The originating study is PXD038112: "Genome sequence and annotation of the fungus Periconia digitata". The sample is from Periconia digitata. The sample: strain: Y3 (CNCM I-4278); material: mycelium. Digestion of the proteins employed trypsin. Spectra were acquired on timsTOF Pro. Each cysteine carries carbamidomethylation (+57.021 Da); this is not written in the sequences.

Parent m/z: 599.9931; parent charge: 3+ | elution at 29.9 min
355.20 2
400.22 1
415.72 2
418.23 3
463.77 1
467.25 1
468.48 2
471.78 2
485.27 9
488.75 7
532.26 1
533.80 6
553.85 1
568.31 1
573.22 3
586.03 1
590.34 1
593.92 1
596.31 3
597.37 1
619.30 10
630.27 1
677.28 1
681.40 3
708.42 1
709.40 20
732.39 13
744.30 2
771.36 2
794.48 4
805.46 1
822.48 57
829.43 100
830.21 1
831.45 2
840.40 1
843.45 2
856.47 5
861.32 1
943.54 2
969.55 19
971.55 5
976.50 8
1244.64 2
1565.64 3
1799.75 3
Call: LNDRPIIFPLSNPSSK, probability 0.90
Mass error: -11.7 ppm
Source protein: Malic enzyme (PDIGIT_LOCUS8353, A0A9W4UGG4)
Residues: 432-447
Neutral mass: 1796.957 Da
What each peak is:
418.23 → y4
532.26 → y5
619.30 → y6
732.39 → y7
829.43 → y8
976.50 → y9
488.75 → y9^2
596.31 → b5
709.40 → b6
355.20 → b6^2
822.48 → b7
969.55 → b8
485.27 → b8^2
533.80 → b9^2
590.34 → b10^2
400.22 → y4-18
805.46 → b7-17
681.40 → a6
794.48 → a7